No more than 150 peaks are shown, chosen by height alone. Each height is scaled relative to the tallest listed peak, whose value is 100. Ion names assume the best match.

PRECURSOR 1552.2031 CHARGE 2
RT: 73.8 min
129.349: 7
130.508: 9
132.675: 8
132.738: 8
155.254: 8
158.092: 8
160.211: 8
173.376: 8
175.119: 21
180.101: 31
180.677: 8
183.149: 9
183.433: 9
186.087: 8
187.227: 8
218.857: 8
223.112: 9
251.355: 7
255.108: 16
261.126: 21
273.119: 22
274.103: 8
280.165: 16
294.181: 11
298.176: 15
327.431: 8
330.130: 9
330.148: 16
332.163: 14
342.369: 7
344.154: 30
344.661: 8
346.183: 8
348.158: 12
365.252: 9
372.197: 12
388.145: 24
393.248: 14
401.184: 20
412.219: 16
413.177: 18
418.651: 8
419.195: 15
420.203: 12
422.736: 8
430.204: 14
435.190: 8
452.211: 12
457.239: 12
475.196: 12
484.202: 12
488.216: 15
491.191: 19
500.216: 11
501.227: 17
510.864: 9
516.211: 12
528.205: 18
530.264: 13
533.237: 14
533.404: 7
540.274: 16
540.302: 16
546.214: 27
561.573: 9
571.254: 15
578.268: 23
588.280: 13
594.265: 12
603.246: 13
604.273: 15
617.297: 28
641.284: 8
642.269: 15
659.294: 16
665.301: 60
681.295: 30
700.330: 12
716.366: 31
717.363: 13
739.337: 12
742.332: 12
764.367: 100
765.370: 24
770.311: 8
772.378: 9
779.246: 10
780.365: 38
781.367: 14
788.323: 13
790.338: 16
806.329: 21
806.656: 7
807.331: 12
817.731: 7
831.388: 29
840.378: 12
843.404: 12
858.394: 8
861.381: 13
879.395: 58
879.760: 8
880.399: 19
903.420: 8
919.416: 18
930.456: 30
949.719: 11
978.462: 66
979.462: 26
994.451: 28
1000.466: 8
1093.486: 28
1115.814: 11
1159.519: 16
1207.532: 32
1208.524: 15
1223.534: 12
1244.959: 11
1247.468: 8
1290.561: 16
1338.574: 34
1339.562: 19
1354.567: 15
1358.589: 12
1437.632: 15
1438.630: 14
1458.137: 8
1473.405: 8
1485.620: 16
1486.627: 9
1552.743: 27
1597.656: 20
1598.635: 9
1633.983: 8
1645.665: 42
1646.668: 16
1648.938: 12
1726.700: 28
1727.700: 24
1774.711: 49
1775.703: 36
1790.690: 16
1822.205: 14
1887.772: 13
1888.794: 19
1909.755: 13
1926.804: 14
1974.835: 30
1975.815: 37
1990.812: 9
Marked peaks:
y1 175.119
y5 578.268
y6 665.301
y7 764.367
y8 879.395
y9 978.462
y10 1093.486
y11 1207.532
y12 1338.574
y14 1645.665
y15 1774.711
y17 1974.835
b2 261.126
b3 348.158
b4 419.195
b5 533.237
b6 604.273
b8 806.329
b9 919.416
y1-NH3 158.092
y8-H2O 861.381
b3-H2O 330.148
b4-H2O 401.184
b5-NH3 516.211
b6-CH4SO 540.274
b8-CH4SO 742.332
b8-H2O 788.323
internal-SAN-H2O 255.108
internal-SAN 273.119
internal-ASD 274.103
internal-PLS-H2O 280.165
internal-PLS 298.176
internal-DVD 330.130
internal-SANA 344.154
internal-NASD 388.145
internal-PLSIE 540.302
internal-PLSIEC[Carbamidomethyl] 700.330
y7+i 765.370
b8+i 807.331
y8+i 880.399
y9+i 979.462
y14+i 1646.668
y15+i 1775.703
Putative peptide: LM[Oxidation]SANASDLPLSIEC[Carbamidomethyl]FMNDVDVSGTMNR, probability 0.99
Mods: oxidation on M2 and carbamidomethylation on C15
Molecular formula: C127H207N35O47S4
Precursor mass error: +4.8 ppm
Matched intensity: 42%
Bonds covered: 19 of 27
Taxon: Homo sapiens
Residues the ladder does not order: L1-M2, S7-D8, P10-L11, S12-I13, C15-F16, G24-N27

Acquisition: Biological source: Homo sapiens. Sample details: clinical group: histologically normal; time: fetal; material: testis; extract: basic reversed-phase peptide fractionation; method: basic reversed-phase fractionation, LTQ Orbitrap Elite; fraction: 17. The proteins had been digested by trypsin. Which fragmentation method? HCD.